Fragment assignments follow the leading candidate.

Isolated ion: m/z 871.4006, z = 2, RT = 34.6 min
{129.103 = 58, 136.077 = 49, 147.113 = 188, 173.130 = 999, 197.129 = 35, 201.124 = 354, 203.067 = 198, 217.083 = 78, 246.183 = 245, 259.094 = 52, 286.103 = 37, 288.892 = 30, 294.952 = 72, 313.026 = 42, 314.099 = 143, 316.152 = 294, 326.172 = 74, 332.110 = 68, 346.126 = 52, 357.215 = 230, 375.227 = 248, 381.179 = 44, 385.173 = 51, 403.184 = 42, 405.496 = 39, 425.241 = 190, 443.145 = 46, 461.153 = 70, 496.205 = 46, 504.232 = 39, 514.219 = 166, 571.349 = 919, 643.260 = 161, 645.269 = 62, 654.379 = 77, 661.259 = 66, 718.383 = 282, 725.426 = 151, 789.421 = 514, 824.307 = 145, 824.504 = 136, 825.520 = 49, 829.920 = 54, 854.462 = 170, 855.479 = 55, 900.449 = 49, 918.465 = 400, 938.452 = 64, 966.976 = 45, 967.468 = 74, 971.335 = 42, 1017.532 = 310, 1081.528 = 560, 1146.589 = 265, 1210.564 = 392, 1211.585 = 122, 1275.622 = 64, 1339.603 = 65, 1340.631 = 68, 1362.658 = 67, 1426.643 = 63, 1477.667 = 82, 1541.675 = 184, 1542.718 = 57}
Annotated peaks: y1 147.113, y2 246.183, y3 375.227, y5 571.349, y6 718.383, y7 789.421, y8 918.465, y9 1081.528, y10 1210.564, y11 1339.603, y12 1426.643, y13 1541.675, b2 201.124, b3 316.152, b4 403.184, y1-H2O 129.103, y3-H2O 357.215, y7-CH4SO 725.426, y8-CH4SO 854.462, y8-H2O 900.449, y9-CH4SO 1017.532, y11-CH4SO 1275.622, y13-CH4SO 1477.667, b4-H2O 385.173, b5-H2O 514.219, b6-H2O 643.260, a2 173.130, int PV 197.129, int DS 203.067, int SE 217.083, int EE 259.094, int DSE-H2O 314.099, int PVE 326.172, int DSE 332.110, int SEE 346.126, int PVEV 425.241, int DSEE 461.153, imm. Y 136.077
Interpretation: SIDSEEYEAM[Oxidation]PVEVK, probability 99%
PTMs: oxidation on M10; Elemental formula: C74H116N16O30S; Theoretical neutral mass: 1740.7764 Da; Error: +5.9 ppm; Explained intensity: 82%; Bonds covered: 12 of 14; Protein's organism: Homo sapiens; Order taken from the database: S1-I2, P11-V12

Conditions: The sample analysed here came from Homo sapiens. Fragment ions were generated by HCD.